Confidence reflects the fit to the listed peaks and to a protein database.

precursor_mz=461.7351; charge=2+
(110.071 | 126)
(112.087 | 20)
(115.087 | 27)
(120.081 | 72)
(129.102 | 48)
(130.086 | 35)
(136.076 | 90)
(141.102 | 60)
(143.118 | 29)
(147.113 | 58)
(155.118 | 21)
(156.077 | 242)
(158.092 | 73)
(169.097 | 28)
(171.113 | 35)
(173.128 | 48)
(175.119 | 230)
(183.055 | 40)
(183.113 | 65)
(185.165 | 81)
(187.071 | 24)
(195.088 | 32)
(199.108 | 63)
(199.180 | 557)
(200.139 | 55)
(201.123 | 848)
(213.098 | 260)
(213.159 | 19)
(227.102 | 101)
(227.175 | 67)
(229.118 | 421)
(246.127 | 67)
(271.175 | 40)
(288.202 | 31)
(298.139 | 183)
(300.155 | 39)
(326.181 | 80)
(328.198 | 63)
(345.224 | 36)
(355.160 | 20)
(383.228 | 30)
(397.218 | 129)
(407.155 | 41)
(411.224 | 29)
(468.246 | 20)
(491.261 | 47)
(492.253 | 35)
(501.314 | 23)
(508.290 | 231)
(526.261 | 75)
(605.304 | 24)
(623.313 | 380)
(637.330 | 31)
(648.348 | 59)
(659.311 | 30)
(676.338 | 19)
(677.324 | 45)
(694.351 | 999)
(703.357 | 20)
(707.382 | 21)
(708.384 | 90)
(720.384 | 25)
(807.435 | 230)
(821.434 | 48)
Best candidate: DLAPEALGH (prob. 0.99)
Mods: none
Precursor error: +0.1 ppm
Share of listed intensity explained: 62%
Bond coverage: 7 of 8
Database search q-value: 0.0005
Observed mass: 921.456 Da
Specificity: one end was not made by the enzyme
Residues whose order the peaks leave open: P4-E5
Annotation: y7 (694.351); a2 (201.123); b2 (229.118); y6 (623.313); y2 (213.098); y1 (156.077); y8 (807.435); int APE (298.139); y4 (397.218); immonium H (110.071); int PE (227.102); y3 (326.181); int PE-28 (199.108); int AP-28 (141.102); b3 (300.155); int LG (171.113); y2-18 (195.088); int LAPE (411.224); int LG-28 (143.118); int AP (169.097); y6-18 (605.304); int PEALG (468.246); y7-18 (676.338)

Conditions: Organisms in this study: Spodoptera frugiperda and Trichoplusia ni. Sample conditions: strain: Sf21; material: cells; extract: tryptic peptides, high pH reversed-phase prefractionated; method: MaxQuant Andromeda peak list, HCD FTMS. For digestion, trypsin was used. Fragment peaks have been charge-reduced to 1+ wherever their charge could be determined.